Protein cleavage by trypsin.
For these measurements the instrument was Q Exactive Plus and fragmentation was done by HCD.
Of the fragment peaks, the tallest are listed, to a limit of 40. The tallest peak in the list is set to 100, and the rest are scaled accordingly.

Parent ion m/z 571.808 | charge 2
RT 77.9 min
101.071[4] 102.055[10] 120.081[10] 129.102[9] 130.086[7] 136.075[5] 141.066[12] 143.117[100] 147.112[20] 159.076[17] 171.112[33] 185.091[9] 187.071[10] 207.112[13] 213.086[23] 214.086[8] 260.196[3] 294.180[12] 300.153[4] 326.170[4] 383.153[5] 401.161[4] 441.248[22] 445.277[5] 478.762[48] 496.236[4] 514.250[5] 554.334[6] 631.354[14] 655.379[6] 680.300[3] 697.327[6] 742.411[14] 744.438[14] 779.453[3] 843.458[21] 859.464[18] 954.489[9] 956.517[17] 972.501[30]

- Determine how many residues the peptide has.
  It contains 10 residues.

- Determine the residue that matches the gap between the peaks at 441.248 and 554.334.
  Peak-to-peak difference 113.086; matches leucine or isoleucine (L/I), residue mass 113.084.

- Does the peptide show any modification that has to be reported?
  None to report.

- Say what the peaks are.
  147.112 -> y(1) | 294.180 -> y(2) | 441.248 -> y(3) | 554.334 -> y(4) | 655.379 -> y(5) | 742.411 -> y(6) | 843.458 -> y(7) | 972.501 -> y(8) | 171.112 -> b(2) | 300.153 -> b(3) | 129.102 -> y(1)-H2O | 130.086 -> y(1)-NH3 | 954.489 -> y(8)-H2O | 143.117 -> a(2) | 102.055 -> immonium E | 120.081 -> immonium F

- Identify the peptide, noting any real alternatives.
  * GIETSTIFFK: near certain
Likely interfering peptide: GEPDIWNAIK, charge 2, m/z 571.79; its peaks: 187.071 -> b(2) | 260.196 -> y(2) | 445.277 -> y(4) | 631.354 -> y(5) | 744.438 -> y(6) | 859.464 -> y(7) | 956.517 -> y(8)